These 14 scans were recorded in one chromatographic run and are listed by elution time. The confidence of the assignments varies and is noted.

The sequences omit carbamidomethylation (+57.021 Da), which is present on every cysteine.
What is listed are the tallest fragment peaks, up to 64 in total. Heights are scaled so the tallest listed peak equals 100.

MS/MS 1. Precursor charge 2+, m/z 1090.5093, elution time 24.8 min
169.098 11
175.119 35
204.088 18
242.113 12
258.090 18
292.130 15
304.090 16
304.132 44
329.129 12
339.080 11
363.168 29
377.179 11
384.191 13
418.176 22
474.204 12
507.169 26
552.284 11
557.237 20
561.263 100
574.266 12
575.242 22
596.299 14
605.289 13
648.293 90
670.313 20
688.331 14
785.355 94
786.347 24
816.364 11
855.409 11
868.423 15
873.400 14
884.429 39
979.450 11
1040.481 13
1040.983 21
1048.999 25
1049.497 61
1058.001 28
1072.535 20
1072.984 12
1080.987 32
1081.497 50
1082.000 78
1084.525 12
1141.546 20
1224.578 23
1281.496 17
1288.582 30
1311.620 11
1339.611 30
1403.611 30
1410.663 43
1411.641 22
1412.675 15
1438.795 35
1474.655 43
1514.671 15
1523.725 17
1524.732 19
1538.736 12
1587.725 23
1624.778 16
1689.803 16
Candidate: QYAQTLADM[Oxidation]GSLVHSPSSDR isolated at M+1
Confidence: 99%
Competing matches: none close
Monoisotopic mass: 2178.0011 Da
Cleavages seen: 14 of 19
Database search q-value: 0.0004
Ion assignments:
175.12,y1
292.13,b2
363.17,b3
377.18,y3
474.20,b4-NH3
561.26,y5
574.27,b5-H2O
575.24,b5-NH3
648.29,y6
688.33,b6-NH3
785.36,y7
873.40,b8-H2O
884.43,y8
1058.00,precursor-CH4SO++
1080.99,precursor-H2O++
1081.50,precursor-NH3++
1082.00,precursor-NH3++ iso1
1084.53,y10
1141.55,y11
1288.58,y12
1403.61,y13
1410.66,y14-CH4SO
1474.66,y14
1514.67,b14-NH3
1587.73,y15

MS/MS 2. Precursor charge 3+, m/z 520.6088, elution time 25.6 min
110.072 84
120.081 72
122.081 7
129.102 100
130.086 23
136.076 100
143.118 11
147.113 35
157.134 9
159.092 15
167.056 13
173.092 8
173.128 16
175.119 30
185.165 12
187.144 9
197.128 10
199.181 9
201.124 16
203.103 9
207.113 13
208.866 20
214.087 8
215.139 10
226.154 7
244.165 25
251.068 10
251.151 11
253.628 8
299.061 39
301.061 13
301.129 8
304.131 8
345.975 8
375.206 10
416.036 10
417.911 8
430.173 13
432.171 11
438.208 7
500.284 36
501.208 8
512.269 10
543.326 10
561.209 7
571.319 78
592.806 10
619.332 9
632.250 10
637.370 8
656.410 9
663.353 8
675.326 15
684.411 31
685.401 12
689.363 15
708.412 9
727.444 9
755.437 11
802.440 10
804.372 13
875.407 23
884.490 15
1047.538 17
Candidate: RLTEALAEYHMPK isolated at M+1
Confidence: 99%
Competing matches: none close
Monoisotopic mass: 1557.7973 Da
Cleavages seen: 9 of 12
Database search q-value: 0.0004
Ion assignments:
110.07,immonium H
129.10,y1-H2O
130.09,y1-NH3
136.08,immonium Y
147.11,y1
187.14,LT-CO internal
197.13,LT-H2O internal
215.14,LT internal
226.15,y2-H2O
244.17,y2
301.13,YH internal
375.21,y3
430.17,EYH internal
432.17,YHM internal
438.21,y7++
500.28,b4
501.21,AEYH internal
512.27,y4
543.33,a5
561.21,EYHM internal
571.32,b5
592.81,b10++
656.41,a6
675.33,y5
684.41,b6
727.44,a7
755.44,b7
804.37,y6
875.41,y7
884.49,b8
1047.54,b9

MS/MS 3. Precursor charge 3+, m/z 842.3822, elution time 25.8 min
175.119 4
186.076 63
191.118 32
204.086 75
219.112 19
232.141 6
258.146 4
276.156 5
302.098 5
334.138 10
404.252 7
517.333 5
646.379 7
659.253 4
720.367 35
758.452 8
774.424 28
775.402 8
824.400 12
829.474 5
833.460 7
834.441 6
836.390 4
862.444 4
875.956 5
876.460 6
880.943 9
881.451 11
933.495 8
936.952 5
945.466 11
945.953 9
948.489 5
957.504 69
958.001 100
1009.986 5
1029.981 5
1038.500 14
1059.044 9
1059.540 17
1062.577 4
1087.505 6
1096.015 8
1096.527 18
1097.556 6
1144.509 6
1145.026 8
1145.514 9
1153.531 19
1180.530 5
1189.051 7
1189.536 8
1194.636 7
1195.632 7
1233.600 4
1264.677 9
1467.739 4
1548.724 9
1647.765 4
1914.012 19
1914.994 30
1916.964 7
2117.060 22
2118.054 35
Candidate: FADDGEELVNSNHYATDEIKEK isolated at M+1
Confidence: 99%
Competing matches: none close
Monoisotopic mass: 2523.1401 Da
Cleavages seen: 17 of 21
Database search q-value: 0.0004
Ion assignments:
191.12,a2
219.11,b2
258.15,y2-H2O
276.16,y2
302.10,ADD internal
334.14,b3
404.25,y3
517.33,y4
646.38,y5
824.40,y14++
836.39,precursor-NH3+++
862.44,y7
880.94,y15++
881.45,y15++ iso1
933.50,y8
936.95,y16-NH3++
945.47,y16++
1009.99,y17++
1029.98,y18-NH3++
1038.50,y18++
1087.51,y19-NH3++
1096.02,y19++
1144.51,y20-H2O++
1145.03,y20-NH3++
1153.53,y20++
1180.53,b21-H2O++
1189.05,y21++
1189.54,b21++
1233.60,y10
1548.72,y13
1647.77,y14

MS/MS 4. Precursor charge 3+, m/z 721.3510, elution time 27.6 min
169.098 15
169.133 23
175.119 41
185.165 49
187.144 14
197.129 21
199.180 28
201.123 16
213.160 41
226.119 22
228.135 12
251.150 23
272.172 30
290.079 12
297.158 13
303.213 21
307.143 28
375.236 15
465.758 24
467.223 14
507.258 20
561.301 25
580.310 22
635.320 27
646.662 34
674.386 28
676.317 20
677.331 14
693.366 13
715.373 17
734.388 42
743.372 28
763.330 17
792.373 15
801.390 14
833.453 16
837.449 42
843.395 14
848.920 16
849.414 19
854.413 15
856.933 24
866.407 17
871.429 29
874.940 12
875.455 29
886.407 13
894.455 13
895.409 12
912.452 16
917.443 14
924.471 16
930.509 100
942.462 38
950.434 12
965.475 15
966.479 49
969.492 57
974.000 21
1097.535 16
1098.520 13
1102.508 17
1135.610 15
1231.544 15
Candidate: IDHTLYQACEPVVQTVCK isolated at M+1
Confidence: 99%
Competing matches: none close
Monoisotopic mass: 2160.0344 Da
Cleavages seen: 12 of 17
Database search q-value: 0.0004
Ion assignments:
201.12,a2
307.14,y2
465.76,y8++
467.22,b4
507.26,y4
580.31,b5
635.32,y5
715.37,a6
734.39,y6
743.37,b6
833.45,y7
854.41,b7-NH3
871.43,b7
924.47,b8-H2O
930.51,y8
942.46,b8
1102.51,b9
1231.54,b10

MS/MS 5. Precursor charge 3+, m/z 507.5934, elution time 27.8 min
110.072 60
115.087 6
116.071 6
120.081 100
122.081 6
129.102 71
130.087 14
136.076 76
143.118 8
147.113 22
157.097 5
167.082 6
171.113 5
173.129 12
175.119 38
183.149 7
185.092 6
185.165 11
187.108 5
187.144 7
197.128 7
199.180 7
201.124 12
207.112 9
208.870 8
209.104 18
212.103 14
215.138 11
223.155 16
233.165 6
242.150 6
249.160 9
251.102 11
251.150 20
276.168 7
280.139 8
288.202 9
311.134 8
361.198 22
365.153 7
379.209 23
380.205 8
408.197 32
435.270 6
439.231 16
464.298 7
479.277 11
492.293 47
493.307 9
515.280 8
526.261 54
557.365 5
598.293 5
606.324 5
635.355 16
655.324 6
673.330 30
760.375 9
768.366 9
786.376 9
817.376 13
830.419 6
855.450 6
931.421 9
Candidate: HIQLPNGSFSYTR isolated at M+1
Confidence: 90%
Competing matches: HIQLPN[Deamidated]GSFSYTR, probability 5%
Either deamidation, or the instrument picked a heavier isotope.
Monoisotopic mass: 1518.7579 Da
Cleavages seen: 10 of 12
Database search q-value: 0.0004
Ion assignments, assuming the first:
110.07,immonium H
120.08,immonium F
136.08,immonium Y
175.12,y1
212.10,PN internal
223.16,a2
242.15,IQ internal
251.10,SY internal
251.15,b2
276.17,y2
361.20,b3-H2O
379.21,b3
439.23,y3
464.30,a4
492.29,b4
526.26,y4
655.32,y5-H2O
673.33,y5
817.38,y7
830.42,b8-NH3
931.42,y8

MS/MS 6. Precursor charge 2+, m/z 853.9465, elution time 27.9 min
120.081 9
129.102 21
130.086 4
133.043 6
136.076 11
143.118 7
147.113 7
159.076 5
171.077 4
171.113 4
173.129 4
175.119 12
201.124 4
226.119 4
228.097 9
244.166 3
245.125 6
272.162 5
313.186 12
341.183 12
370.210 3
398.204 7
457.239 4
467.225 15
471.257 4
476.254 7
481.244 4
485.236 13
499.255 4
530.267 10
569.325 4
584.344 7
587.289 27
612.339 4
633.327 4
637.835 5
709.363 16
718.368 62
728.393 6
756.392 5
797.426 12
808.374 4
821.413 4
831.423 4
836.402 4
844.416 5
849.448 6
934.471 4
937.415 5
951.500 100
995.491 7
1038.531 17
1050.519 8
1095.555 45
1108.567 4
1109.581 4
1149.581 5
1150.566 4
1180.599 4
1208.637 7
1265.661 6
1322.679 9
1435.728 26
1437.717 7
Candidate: TGLP[Oxidation]GGLGSPGPIGPSGNR
Confidence: 90%
Competing matches: none close
Monoisotopic mass: 1705.8747 Da
Precursor error: +2.2 ppm
Cleavages seen: 12 of 18
Ion assignments:
143.12,GL-CO internal
159.08,b2
171.08,P[Oxidation]G internal
171.11,GL internal
175.12,y1
228.10,P[Oxidation]GG internal
244.17,a3
272.16,b3
341.18,GLP[Oxidation]G internal
398.20,P[Oxidation]GGLG internal
471.26,a6
476.25,y10++
481.24,b6-H2O
485.24,P[Oxidation]GGLGS internal
499.26,b6
530.27,y5
584.34,a7
587.29,y6
612.34,b7
633.33,y14++
709.36,y16-H2O++
718.37,y16++
728.39,a9
756.39,b9
797.43,y8
934.47,y10-NH3
951.50,y10
1038.53,y11
1095.56,y12
1208.64,y13
1265.66,y14
1322.68,y15
1435.73,y16

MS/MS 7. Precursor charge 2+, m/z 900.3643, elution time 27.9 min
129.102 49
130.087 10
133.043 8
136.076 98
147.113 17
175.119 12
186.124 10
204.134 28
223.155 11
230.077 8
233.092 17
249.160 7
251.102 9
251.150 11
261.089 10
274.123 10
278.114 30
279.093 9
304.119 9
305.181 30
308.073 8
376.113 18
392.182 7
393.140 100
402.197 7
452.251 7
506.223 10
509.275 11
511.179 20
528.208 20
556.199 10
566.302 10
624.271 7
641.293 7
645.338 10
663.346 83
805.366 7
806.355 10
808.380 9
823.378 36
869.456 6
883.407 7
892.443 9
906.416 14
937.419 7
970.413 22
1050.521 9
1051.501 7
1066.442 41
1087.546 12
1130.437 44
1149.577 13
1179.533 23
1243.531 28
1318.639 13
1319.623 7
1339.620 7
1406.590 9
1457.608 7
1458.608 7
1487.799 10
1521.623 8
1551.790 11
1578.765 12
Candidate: YNDYLCM[Oxidation]CPGGFTGK isolated at M+1
Confidence: 99%
Competing matches: none close
Monoisotopic mass: 1797.7161 Da
Cleavages seen: 12 of 14
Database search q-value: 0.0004
Ion assignments:
129.10,y1-H2O
130.09,y1-NH3
133.04,immonium C(cam)
136.08,immonium Y
147.11,y1
186.12,y2-H2O
204.13,y2
230.08,ND internal
261.09,b2-NH3
274.12,LC internal
278.11,b2
305.18,y3
308.07,CM[Oxidation] internal
376.11,b3-NH3
392.18,DYL internal
393.14,b3
452.25,y4
506.22,NDYL internal
509.28,y5
528.21,a4
556.20,b4
645.34,y7-H2O
663.35,y7
805.37,y8-H2O
806.36,y8-NH3
823.38,y8
906.42,y9-CH4SO
970.41,y9
1066.44,y10-CH4SO
1130.44,y10
1179.53,y11-CH4SO
1243.53,y11
1406.59,y12
1521.62,y13

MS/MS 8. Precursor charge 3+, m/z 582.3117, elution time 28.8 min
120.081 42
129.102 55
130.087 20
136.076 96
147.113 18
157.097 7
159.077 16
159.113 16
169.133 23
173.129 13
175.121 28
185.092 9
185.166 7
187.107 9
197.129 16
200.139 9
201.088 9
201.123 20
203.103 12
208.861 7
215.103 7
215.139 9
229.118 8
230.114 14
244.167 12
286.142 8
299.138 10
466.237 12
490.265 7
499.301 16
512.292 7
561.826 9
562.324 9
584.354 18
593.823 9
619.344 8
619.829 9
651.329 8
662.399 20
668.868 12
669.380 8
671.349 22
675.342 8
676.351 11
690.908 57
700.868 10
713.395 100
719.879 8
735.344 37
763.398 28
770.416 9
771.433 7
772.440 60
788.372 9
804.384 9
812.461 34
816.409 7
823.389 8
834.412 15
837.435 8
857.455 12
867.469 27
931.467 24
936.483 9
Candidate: RTGAIVDVPVGEGM[Oxidation]LGR isolated at M+2
Confidence: 90%
Competing matches: none close
Monoisotopic mass: 1741.9145 Da
Cleavages seen: 6 of 16
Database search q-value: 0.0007
Ion assignments:
175.12,y1
230.11,TGA internal
286.14,VGE internal
466.24,y9++
499.30,b5
671.35,y7-CH4SO
713.40,b7
735.34,y7
770.42,y8-CH4SO
812.46,b8
816.41,y8-H2O
834.41,y8
867.47,y9-CH4SO
931.47,y9

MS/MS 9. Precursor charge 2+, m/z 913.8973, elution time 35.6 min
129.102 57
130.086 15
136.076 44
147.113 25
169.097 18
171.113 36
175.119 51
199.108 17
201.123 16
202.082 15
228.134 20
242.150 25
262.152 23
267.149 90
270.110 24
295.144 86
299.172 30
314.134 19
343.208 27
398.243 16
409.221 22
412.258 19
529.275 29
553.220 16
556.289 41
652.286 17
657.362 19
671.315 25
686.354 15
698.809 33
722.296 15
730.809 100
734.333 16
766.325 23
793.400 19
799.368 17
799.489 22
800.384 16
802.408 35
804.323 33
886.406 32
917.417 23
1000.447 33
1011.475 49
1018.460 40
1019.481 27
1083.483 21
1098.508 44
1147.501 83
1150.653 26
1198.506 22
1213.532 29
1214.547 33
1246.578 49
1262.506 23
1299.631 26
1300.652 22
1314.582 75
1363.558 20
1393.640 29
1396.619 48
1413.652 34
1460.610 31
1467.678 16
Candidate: FFAPTDM[Oxidation]NSQDFFSR isolated at M+1
Confidence: 99%
Competing matches: none close
Monoisotopic mass: 1824.7777 Da
Cleavages seen: 12 of 14
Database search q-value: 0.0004
Ion assignments:
175.12,y1
262.15,y2
267.15,a2
295.14,b2
314.13,PTD internal
409.22,y3
556.29,y4
671.32,y5
698.81,y12-CH4SO++
722.30,y12-NH3++
730.81,y12++
734.33,y13-CH4SO++
766.33,y13++
799.37,y6
886.41,y7
1000.45,y8
1083.48,y9-CH4SO
1198.51,y10-CH4SO
1262.51,y10
1363.56,y11
1396.62,y12-CH4SO
1460.61,y12

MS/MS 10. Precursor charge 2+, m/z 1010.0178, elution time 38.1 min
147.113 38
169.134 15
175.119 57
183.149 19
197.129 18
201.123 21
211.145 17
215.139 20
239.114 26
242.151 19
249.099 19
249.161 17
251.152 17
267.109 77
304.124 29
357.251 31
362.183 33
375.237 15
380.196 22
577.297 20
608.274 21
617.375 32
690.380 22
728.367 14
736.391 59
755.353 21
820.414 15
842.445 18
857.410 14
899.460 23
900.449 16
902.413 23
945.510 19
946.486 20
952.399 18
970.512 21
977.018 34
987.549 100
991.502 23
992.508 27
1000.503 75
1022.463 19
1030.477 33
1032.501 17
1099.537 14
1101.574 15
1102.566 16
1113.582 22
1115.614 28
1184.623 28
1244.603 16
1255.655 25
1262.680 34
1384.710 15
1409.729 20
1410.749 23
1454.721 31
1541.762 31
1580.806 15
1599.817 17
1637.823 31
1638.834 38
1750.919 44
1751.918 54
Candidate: HELGGNFFQPTVLSDVTR isolated at M+2
Confidence: 99%
Competing matches: none close
Monoisotopic mass: 2016.0065 Da
Cleavages seen: 11 of 17
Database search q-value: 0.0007
Ion assignments:
175.12,y1
201.12,TV internal
239.11,a2
249.10,b2-H2O
267.11,b2
362.18,b3-H2O
375.24,y3
380.20,b3
577.30,y5
608.27,b6
690.38,y6
755.35,b7
902.41,b8
970.51,y9-NH3
987.55,y9
1000.50,precursor-NH3++
1030.48,b9
1115.61,y10
1262.68,y11
1409.73,y12
1580.81,y14
1637.82,y15
1638.83,y15 iso1
1750.92,y16
1751.92,y16 iso1

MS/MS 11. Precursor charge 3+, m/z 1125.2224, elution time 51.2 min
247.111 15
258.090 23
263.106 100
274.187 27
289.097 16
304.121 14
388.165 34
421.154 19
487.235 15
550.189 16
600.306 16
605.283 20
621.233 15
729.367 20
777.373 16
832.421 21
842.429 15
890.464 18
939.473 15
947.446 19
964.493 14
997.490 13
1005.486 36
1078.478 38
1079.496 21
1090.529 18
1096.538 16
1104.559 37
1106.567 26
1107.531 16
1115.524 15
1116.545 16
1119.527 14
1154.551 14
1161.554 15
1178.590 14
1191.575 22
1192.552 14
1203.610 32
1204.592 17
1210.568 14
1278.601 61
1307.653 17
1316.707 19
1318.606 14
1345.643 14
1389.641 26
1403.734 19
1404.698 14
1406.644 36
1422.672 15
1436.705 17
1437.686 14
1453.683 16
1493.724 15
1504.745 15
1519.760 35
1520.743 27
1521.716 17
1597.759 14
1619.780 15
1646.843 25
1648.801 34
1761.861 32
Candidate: unassigned

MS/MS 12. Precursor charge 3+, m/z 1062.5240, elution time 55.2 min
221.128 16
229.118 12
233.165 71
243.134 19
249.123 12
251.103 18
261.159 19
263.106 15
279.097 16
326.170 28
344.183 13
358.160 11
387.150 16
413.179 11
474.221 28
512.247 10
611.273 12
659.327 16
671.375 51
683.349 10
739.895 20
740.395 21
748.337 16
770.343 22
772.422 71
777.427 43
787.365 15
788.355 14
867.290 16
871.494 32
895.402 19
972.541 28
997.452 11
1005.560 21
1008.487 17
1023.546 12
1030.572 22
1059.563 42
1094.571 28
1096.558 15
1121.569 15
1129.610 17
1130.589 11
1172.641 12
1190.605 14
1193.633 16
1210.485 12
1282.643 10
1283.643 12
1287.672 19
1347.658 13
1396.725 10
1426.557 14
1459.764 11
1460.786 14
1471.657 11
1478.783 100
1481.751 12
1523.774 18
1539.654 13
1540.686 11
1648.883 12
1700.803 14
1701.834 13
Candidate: EITFENAEELTEEGIPFLLLFHHPDDK isolated at M+2
Confidence: 90%
Competing matches: none close
Monoisotopic mass: 3182.5448 Da
Cleavages seen: 11 of 26
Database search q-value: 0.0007
Ion assignments:
243.13,b2
326.17,b3-H2O
344.18,b3
474.22,y4
611.27,y5
739.90,y12++
740.40,y12++ iso1
748.34,y6
787.37,b7-H2O
788.36,b7-NH3
895.40,y7
1008.49,y8
1121.57,y9
1282.64,y22++
1460.79,y12-H2O
1478.78,y12
1648.88,y14

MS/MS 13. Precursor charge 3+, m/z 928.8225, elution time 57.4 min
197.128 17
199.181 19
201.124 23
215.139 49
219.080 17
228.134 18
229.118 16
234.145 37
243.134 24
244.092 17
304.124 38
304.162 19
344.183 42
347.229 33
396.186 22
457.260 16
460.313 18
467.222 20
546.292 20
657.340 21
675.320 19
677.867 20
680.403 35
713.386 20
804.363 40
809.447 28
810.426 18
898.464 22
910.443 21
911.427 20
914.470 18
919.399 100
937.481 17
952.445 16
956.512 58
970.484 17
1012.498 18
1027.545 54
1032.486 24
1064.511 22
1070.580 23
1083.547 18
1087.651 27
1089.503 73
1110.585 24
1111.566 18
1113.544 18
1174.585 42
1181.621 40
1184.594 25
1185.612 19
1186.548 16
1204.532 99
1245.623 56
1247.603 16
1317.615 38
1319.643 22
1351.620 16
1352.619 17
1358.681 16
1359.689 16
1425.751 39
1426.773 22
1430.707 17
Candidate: TIELAEKEGVNLGAIAM[Oxidation]AFEGYILSK isolated at M+1
Confidence: 99%
Competing matches: none close
Monoisotopic mass: 2782.4463 Da
Cleavages seen: 18 of 25
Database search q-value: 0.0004
Ion assignments:
197.13,b2-H2O
215.14,b2
234.15,y2
344.18,b3
347.23,y3
457.26,b4
460.31,y4
657.34,b6
677.87,b13++
680.40,y6
713.39,b14++
809.45,y7
898.46,y17-NH3++
914.47,b8
956.51,y8
1027.55,y9
1070.58,b10
1110.59,y10-CH4SO
1174.59,y10
1181.62,y11-CH4SO
1184.59,b11
1245.62,y11
1358.68,y12
1359.69,y12 iso1
1425.75,b14

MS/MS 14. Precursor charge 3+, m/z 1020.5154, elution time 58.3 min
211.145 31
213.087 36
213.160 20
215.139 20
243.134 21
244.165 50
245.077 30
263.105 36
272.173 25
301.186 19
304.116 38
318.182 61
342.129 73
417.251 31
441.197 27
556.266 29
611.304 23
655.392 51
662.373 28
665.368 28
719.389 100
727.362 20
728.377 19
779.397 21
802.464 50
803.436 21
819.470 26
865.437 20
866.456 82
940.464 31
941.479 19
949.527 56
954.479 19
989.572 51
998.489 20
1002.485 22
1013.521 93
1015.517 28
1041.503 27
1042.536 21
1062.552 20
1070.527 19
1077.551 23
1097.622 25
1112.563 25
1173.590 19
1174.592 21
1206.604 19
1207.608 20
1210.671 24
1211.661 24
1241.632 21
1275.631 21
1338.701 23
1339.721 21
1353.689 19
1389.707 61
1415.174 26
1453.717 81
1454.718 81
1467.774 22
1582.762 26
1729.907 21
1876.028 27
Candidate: GIFVFTPDPTVTSIEPDEVFFGGGLM[Oxidation]LR isolated at M+2
Confidence: 90%
Competing matches: none close
Monoisotopic mass: 3056.5205 Da
Cleavages seen: 10 of 27
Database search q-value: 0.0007
Ion assignments:
318.18,b3
342.13,EPD internal
417.25,b4
441.20,PDEV internal
611.30,PDPTVT internal
655.39,y7-CH4SO
662.37,y6
665.37,b6
719.39,y7
727.36,y13++
802.46,y8-CH4SO
866.46,y8
949.53,y9-CH4SO
1013.52,y9
1241.63,y11
1453.72,y13
1454.72,y13 iso1
1582.76,y14

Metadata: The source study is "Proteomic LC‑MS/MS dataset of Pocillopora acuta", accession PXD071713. The sample comes from Pocillopora acuta. Experimental condition: material: whole larvae (pool of 10); time: stage 4 settler. The digest was prepared with trypsin. The fragmentation method was HCD, and the measurements were made on Q Exactive HF.